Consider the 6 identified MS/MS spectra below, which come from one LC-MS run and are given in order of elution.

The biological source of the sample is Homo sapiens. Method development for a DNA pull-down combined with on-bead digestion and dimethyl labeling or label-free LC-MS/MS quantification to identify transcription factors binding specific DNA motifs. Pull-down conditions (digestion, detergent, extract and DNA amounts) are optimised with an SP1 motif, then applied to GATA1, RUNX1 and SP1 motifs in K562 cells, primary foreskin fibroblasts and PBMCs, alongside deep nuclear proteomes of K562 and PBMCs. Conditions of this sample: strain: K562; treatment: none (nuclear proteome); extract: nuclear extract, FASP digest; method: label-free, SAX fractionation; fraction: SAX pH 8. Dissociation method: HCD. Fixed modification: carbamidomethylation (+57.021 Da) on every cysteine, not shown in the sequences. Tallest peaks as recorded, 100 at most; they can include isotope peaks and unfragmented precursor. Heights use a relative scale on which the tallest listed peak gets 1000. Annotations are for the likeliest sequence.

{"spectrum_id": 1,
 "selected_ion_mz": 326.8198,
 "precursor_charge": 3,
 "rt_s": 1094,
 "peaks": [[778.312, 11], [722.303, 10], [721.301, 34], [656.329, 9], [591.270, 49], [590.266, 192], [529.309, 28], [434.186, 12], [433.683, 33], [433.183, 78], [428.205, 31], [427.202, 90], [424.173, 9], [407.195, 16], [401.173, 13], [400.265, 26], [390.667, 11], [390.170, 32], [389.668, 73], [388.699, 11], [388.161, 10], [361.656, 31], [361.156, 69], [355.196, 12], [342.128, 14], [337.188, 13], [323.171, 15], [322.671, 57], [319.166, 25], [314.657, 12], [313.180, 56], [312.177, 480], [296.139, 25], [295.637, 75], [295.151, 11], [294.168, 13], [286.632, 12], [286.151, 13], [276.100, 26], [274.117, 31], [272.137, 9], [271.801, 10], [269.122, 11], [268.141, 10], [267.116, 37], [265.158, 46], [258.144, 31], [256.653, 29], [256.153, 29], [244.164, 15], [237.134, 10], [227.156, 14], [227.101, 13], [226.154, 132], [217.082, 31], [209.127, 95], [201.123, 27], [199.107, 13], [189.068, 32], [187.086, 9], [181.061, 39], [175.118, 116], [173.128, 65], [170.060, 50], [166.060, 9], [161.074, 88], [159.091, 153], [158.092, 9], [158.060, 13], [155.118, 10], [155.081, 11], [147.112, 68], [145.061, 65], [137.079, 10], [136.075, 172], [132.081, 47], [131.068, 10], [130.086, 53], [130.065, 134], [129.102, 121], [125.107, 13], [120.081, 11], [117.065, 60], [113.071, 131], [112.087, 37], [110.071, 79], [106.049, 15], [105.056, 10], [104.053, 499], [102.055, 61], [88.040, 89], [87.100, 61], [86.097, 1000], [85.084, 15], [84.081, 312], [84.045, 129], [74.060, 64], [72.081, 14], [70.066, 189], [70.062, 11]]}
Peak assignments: 86.10 immonium L/I; 104.05 immonium M; 312.18 y(2); 590.27 y(4); 136.08 immonium Y; 175.12 y(1); 427.20 y(3); 88.04 immonium D; 161.07 int. GM-CO; 110.07 immonium H; 433.18 y(7)++; 295.64 y(4)++; 389.67 y(6)++; 361.16 y(5)++; 173.13 a(2); 145.06 int. SG; 87.10 immonium L/I isotope; 117.07 int. SG-CO; 313.18 y(2) isotope; 591.27 y(4) isotope; 112.09 immonium R-NH3; 721.30 y(5); 433.68 y(7)++ isotope; 390.17 y(6)++ isotope; 189.07 int. GM; 258.14 b(3); 428.21 y(3) isotope; 361.66 y(5)++ isotope; 201.12 b(2); 276.10 int. SGM; 296.14 y(4)++ isotope; 294.17 y(2)-H2O; 286.63 y(4)-H2O++; 434.19 y(7)++ 2nd isotope; 295.15 y(2)-NH3; 390.67 y(6)++ 2nd isotope; 137.08 immonium Y isotope; 105.06 immonium M isotope; 722.30 y(5) isotope; 158.09 y(1)-NH3; 424.17 y(7)-H2O++
Putative peptide: LSGMYDHR 0.99
Modifications: none
Monoisotopic mass: 977.4389 Da
Matched intensity: 61%
Cleavages seen: 7 of 7
Protein match: Heterogeneous nuclear ribonucleoprotein F (HNRNPF, P52597)
Protein's organism: Homo sapiens
Residues whose order the peaks leave open: none

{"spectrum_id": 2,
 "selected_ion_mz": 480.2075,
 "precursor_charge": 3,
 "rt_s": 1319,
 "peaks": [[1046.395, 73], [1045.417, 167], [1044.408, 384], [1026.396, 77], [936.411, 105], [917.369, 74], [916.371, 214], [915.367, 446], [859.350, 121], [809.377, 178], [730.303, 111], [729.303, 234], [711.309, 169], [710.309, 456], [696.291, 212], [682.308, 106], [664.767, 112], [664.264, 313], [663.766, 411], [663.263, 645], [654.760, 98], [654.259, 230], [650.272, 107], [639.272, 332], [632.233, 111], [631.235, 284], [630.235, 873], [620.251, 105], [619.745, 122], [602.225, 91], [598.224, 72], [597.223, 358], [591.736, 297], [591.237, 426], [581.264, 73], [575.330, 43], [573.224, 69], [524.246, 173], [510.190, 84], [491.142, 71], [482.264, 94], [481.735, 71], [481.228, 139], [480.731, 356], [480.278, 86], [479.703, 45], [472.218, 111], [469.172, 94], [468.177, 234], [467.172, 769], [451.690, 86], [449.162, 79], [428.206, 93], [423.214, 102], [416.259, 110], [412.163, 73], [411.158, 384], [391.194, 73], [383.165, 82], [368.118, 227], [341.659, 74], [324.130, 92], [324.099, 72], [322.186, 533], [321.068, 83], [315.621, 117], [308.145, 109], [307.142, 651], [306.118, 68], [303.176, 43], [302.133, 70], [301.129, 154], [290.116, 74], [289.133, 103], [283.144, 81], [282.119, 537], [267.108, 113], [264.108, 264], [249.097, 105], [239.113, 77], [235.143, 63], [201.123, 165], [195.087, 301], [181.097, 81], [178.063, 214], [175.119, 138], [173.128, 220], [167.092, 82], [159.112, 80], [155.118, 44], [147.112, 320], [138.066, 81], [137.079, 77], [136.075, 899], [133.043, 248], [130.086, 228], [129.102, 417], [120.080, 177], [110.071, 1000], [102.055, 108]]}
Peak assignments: 110.07 immonium H; 136.08 immonium Y; 630.24 y(4); 467.17 y(3); 307.14 y(2); 663.26 y(11)++; 282.12 int. SGH; 710.31 b(7); 915.37 y(7); 591.24 y(9)++; 129.10 y(1)-H2O; 663.77 y(11)++ isotope; 411.16 int. SGHE; 1044.41 y(8); 147.11 y(1); 664.26 y(11)++ 2nd isotope; 195.09 int. GH; 591.74 y(9)++ isotope; 631.24 y(4) isotope; 264.11 int. SGH-H2O; 133.04 immonium C(cam); 468.18 y(3) isotope; 729.30 y(5); 654.26 y(11)-H2O++; 130.09 y(1)-NH3; 173.13 a(2); 916.37 y(7) isotope; 809.38 b(8); 524.25 b(5); 711.31 b(7) isotope; 1045.42 y(8) isotope; 201.12 b(2); 619.75 y(10)++; 315.62 y(4)++; 267.11 int. HE; 664.77 y(11)++ 3rd isotope; 632.23 y(4) 2nd isotope; 730.30 y(5) isotope; 308.15 y(2) isotope; 102.06 immonium E; 620.25 y(10)++ isotope; 249.10 int. HE-H2O; 289.13 y(2)-H2O; 654.76 y(11)-H2O++ isotope; 324.13 int. GHE; 321.07 int. CC; 167.09 int. GH-CO; 449.16 y(3)-H2O; 239.11 int. HE-CO; 1026.40 y(8)-H2O; 137.08 immonium Y isotope; 290.12 y(2)-NH3; 917.37 y(7) 2nd isotope; 412.16 int. SGHE isotope; 581.26 b(6); 324.10 int. YC; 306.12 int. GHE-H2O
Putative peptide: LSGHEGEVYCCK 0.99
Modifications: only the fixed ones
Monoisotopic mass: 1437.6017 Da
Matched intensity: 73%
Cleavages seen: 11 of 11
Protein match: U5 small nuclear ribonucleoprotein 40 kDa protein (SNRNP40, Q96DI7)
Protein's organism: Homo sapiens
Residues whose order the peaks leave open: none

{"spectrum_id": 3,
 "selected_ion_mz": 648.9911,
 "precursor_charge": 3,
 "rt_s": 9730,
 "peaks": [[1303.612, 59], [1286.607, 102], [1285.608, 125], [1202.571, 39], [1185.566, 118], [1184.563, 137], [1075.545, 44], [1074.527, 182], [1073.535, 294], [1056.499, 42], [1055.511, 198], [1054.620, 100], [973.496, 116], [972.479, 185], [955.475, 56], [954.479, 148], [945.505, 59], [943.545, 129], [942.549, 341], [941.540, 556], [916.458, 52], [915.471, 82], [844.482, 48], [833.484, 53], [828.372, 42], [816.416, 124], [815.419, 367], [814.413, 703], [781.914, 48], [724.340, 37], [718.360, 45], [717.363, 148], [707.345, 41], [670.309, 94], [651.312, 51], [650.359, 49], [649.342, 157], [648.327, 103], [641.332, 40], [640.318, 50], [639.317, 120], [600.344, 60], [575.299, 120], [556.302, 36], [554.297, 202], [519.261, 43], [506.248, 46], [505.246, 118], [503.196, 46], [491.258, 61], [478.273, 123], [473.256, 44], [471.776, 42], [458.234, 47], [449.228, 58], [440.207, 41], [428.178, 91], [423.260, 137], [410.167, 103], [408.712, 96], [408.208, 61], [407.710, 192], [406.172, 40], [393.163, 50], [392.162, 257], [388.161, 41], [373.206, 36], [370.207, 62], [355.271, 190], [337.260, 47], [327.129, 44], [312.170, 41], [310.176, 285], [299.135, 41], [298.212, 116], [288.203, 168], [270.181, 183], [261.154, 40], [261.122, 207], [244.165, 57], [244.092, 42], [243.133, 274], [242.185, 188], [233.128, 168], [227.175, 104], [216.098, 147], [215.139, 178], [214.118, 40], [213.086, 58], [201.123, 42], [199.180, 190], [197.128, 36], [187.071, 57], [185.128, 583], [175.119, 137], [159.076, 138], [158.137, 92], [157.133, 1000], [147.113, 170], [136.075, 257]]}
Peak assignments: 157.13 a(2); 814.41 y(6); 185.13 b(2); 815.42 y(6) isotope; 1073.54 y(9); 310.18 y(2); 243.13 int. IE; 136.08 immonium Y; 392.16 int. PYM; 261.12 int. PY; 554.30 y(4); 1055.51 y(9)-H2O; 407.71 y(6)++; 199.18 int. II-CO; 972.48 y(8); 215.14 int. IE-CO; 147.11 y(1); 233.13 int. PY-CO; 954.48 y(8)-H2O; 717.36 y(5); 216.10 int. SQ; 159.08 int. TG; 1184.56 y(10)-H2O; 423.26 y(3); 1285.61 y(11)-H2O; 816.42 y(6) 2nd isotope; 505.25 int. PYML; 1185.57 y(10)-H2O isotope; 298.21 b(3); 973.50 b(9); 227.18 int. II; 1286.61 y(11)-H2O isotope; 158.14 a(2) isotope; 915.47 y(7); 408.21 y(6)++ isotope; 1303.61 y(11); 449.23 y(7)-H2O++; 955.48 y(8)-H2O isotope; 393.16 int. PYM isotope; 458.23 y(7)++; 506.25 int. PYML isotope; 718.36 y(5) isotope; 1056.50 y(9)-NH3; 707.35 y(12)-H2O++; 1202.57 y(10)
Putative peptide: AIIESQTETGTPYMLYK 0.99
Modifications: none
Monoisotopic mass: 1943.9550 Da
Matched intensity: 63%
Cleavages seen: 13 of 16
Protein match: Ribonucleoside-diphosphate reductase large subunit (RRM1, P23921)
Protein's organism: Homo sapiens
Residues whose order the peaks leave open: A1-I2, E4-Q6

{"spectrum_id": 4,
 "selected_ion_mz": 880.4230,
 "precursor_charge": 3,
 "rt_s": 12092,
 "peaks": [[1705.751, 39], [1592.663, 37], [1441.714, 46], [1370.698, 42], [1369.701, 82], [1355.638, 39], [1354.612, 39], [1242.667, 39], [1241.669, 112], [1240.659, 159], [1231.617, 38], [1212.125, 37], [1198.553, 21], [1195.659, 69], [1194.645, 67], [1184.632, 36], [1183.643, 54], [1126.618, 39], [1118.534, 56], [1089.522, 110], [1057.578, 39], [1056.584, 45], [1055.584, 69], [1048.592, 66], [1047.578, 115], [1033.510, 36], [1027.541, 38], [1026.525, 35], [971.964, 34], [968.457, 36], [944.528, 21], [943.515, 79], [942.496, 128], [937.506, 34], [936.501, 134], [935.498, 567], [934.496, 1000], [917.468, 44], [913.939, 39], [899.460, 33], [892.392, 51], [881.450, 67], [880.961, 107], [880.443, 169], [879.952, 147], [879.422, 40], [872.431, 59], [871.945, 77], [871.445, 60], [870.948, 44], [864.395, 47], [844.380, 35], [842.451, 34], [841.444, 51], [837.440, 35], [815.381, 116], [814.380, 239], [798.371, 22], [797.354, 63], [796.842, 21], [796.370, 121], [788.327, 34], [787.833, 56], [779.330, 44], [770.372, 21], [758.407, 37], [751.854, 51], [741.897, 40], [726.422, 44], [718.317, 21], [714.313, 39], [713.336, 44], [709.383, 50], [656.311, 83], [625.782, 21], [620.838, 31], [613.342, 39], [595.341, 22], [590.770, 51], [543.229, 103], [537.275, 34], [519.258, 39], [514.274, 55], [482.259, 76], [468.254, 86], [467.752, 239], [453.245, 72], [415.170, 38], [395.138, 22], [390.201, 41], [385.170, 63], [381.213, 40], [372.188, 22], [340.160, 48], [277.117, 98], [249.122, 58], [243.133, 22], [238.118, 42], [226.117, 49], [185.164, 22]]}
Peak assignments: 934.50 y(8); 935.50 y(8) isotope; 814.38 b(7); 467.75 y(8)++; 936.50 y(8) 2nd isotope; 796.37 b(7)-H2O; 815.38 b(7) isotope; 1047.58 y(9); 543.23 b(4); 468.25 y(8)++ isotope; 656.31 b(5); 482.26 y(4); 453.25 int. IPQN; 1195.66 y(10) isotope; 1194.65 y(10); 797.35 b(7)-NH3; 385.17 int. PGTE; 787.83 b(14)-H2O++; 590.77 b(11)-H2O++; 709.38 y(6); 226.12 int. PQ; 340.16 int. PQN; 1441.71 y(12); 713.34 b(6); 917.47 y(8)-NH3; 381.21 y(3); 1705.75 b(15); 714.31 b(13)-H2O++; 415.17 b(3); 1592.66 b(14); 968.46 b(9); 844.38 b(15)-H2O++; 837.44 y(7); 937.51 y(8) 3rd isotope; 595.34 y(5); 395.14 int. SCF; 1198.55 b(11); 796.84 b(14)++
Putative peptide: NYHQLGTPGTESCFIPQNLTSFK 0.99
Modifications: only the fixed ones
Monoisotopic mass: 2638.2486 Da
Matched intensity: 55%
Cleavages seen: 15 of 22
Protein match: Regulator of chromosome condensation (RCC1, P18754)
Protein's organism: Homo sapiens
Residues whose order the peaks leave open: N1-H3, P8-G9, T10-E11, S12-C13, S21-K23

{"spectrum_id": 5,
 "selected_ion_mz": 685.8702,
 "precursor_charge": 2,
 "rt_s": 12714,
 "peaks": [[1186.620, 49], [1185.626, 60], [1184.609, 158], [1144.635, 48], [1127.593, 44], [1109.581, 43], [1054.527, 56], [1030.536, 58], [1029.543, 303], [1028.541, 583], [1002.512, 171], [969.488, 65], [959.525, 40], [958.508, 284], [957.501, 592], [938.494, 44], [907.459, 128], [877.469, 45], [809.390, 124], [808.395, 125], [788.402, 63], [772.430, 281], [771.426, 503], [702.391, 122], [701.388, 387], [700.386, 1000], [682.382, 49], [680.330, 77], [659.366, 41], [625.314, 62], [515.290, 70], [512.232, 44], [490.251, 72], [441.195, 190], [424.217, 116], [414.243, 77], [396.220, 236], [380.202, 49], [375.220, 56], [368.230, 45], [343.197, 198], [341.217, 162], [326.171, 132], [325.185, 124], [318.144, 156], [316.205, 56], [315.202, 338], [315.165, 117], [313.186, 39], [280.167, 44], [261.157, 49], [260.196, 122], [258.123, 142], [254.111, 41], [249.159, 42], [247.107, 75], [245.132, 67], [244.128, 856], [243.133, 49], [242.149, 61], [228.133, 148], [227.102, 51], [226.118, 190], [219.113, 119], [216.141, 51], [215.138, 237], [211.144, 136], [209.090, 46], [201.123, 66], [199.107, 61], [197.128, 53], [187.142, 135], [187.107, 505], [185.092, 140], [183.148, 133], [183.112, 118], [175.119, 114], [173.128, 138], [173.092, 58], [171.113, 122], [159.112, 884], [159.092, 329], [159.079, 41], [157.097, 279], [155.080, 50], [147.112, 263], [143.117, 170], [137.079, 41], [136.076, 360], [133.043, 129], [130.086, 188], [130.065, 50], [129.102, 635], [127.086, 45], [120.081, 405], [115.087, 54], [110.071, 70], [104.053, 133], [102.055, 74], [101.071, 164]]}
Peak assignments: 700.39 y(6); 159.11 a(2); 244.13 b(3); 129.10 y(1)-H2O; 957.50 y(8); 1028.54 y(9); 187.11 b(2); 771.43 y(7); 701.39 y(6) isotope; 315.20 a(4); 159.09 immonium W; 1029.54 y(9) isotope; 958.51 y(8) isotope; 772.43 y(7) isotope; 157.10 int. VG; 147.11 y(1); 396.22 b(5)-H2O; 343.20 b(4); 441.20 int. PLDD; 226.12 b(3)-H2O; 130.09 y(1)-NH3; 143.12 int. VA-CO; 228.13 int. GVA; 258.12 int. AW; 211.14 int. PL; 183.15 int. PL-CO; 326.17 int. PLD; 325.19 b(4)-H2O; 171.11 int. VA; 702.39 y(6) 2nd isotope; 260.20 y(2); 490.25 y(4); 245.13 b(3) isotope; 316.21 a(4) isotope; 375.22 y(3); 682.38 y(6)-H2O; 1127.59 y(10); 1109.58 y(10)-H2O
Putative peptide: SVGVAWAPLDDLK 0.99
Modifications: none
Monoisotopic mass: 1369.7242 Da
Matched intensity: 66%
Cleavages seen: 10 of 12
Protein match: Cochlin (COCH, O43405)
Protein's organism: Homo sapiens
Residues whose order the peaks leave open: S1-V2, P8-L9

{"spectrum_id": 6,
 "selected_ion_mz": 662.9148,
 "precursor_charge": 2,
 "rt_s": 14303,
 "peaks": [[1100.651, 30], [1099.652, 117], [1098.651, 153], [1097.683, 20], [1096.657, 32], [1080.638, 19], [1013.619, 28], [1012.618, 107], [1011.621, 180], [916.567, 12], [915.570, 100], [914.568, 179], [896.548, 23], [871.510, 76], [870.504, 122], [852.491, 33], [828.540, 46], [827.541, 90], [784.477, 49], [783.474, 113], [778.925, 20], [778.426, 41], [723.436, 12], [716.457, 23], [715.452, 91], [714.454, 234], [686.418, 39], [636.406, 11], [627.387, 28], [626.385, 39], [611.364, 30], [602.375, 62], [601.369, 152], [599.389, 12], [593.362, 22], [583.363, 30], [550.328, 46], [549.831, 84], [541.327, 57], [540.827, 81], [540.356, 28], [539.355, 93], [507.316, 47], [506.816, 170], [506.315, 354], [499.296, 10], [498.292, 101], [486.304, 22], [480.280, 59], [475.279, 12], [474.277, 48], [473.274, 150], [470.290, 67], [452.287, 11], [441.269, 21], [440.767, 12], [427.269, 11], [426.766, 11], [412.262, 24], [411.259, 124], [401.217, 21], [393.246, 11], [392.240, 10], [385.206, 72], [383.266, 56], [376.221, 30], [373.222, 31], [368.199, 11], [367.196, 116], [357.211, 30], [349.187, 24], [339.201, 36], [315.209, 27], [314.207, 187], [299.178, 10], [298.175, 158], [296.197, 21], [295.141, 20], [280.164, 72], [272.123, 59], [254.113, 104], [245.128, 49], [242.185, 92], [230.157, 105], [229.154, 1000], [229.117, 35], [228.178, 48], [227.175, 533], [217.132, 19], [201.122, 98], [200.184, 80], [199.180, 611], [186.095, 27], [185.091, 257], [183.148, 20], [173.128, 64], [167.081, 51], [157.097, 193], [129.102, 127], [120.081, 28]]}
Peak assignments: 229.15 y(2); 199.18 a(2); 227.18 b(2); 506.32 y(9)++; 185.09 int. SP; 714.45 y(6); 157.10 int. SP-CO; 314.21 b(3); 1011.62 y(9); 914.57 y(8); 506.82 y(9)++ isotope; 298.18 int. LSP; 1098.65 y(10); 601.37 y(5); 473.27 y(4); 411.26 b(4); 1099.65 y(10) isotope; 1012.62 y(9) isotope; 230.16 y(2) isotope; 254.11 int. SPS-H2O; 498.29 b(5); 915.57 y(8) isotope; 201.12 int. LS; 539.36 int. PSILK; 242.19 int. LK; 715.45 y(6) isotope; 827.54 y(7); 549.83 y(10)++; 540.83 y(10)-H2O++; 200.18 a(2) isotope; 280.16 int. LSP-H2O; 385.21 int. LSPS; 173.13 int. LS-CO; 602.38 y(5) isotope; 480.28 b(5)-H2O; 272.12 int. SPS; 541.33 y(10)-H2O++ isotope; 383.27 a(4); 167.08 int. SP-H2O; 245.13 int. PF; 474.28 y(4) isotope; 228.18 b(2) isotope; 507.32 y(9)++ 2nd isotope; 828.54 y(7) isotope; 550.33 y(10)++ isotope; 373.22 int. KPF; 1100.65 y(10) 2nd isotope; 376.22 y(3); 120.08 immonium F; 540.36 int. PSILK isotope; 1013.62 y(9) 2nd isotope; 186.10 int. SP isotope; 315.21 b(3) isotope; 412.26 b(4) isotope; 716.46 y(6) 2nd isotope; 486.30 int. LKPF; 593.36 b(6)-H2O; 296.20 b(3)-H2O; 217.13 int. PF-CO; 1080.64 y(10)-H2O; 916.57 y(8) 2nd isotope; 475.28 y(4) 2nd isotope; 636.41 int. PSILKP; 393.25 b(4)-H2O; 299.18 int. LSP isotope; 499.30 b(5) isotope
Putative peptide: LLSPSILKPFPL 0.99
Modifications: none
Monoisotopic mass: 1323.8166 Da
Matched intensity: 85%
Cleavages seen: 9 of 11
Protein match: DNA-directed RNA polymerase I subunit RPA1 (POLR1A, O95602)
Protein's organism: Homo sapiens
Residues whose order the peaks leave open: P11-L12